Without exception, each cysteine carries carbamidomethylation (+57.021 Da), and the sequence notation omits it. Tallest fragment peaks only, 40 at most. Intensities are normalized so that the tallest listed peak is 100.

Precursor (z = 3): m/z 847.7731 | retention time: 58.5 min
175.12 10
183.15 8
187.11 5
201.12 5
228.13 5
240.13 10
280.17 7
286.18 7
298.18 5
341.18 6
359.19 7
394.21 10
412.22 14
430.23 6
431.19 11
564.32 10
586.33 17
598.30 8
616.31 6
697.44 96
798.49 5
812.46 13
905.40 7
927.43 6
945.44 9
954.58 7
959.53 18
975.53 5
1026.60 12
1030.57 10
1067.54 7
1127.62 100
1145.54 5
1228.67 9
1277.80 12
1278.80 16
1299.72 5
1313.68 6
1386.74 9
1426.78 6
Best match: GTVTAWGTGNPLSATPAFDPLLQAR - confident
PTMs: none; Error: -1.9 ppm; Matched intensity: 73%; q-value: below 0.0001; Species: Frankia alni; Precursor neutral mass: 2540.297 Da; Order not fixed by the main ion series: G1-T4, G7-N10, P11-L12, P20-A24
Ions assigned:
y(1) +R: 175.12
y(6): 697.44
y(7) +D: 812.46
y(8) +F: 959.53
y(9) +A: 1030.57
y(10) +P: 1127.62
y(10)^2: 564.32
y(11) +T: 1228.67
y(12) +A: 1299.72
y(13) +S: 1386.74
b(4): 359.19
b(5) +A: 430.23
b(6) +W: 616.31
b(10): 945.44
b(3)-H2O: 240.13
b(4)-H2O: 341.18
b(5)-H2O: 412.22
b(6)-H2O: 598.30
b(10)-H2O: 927.43
internal TV: 201.12
internal PLS-H2O: 280.17
internal PLS: 298.18
internal PAFD: 431.19

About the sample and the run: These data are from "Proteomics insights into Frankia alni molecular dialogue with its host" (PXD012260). Organism: Frankia alni ACN14a. Experimental condition: strain: ACN14a. Proteolysis was carried out with trypsin. Spectra were acquired on Q Exactive.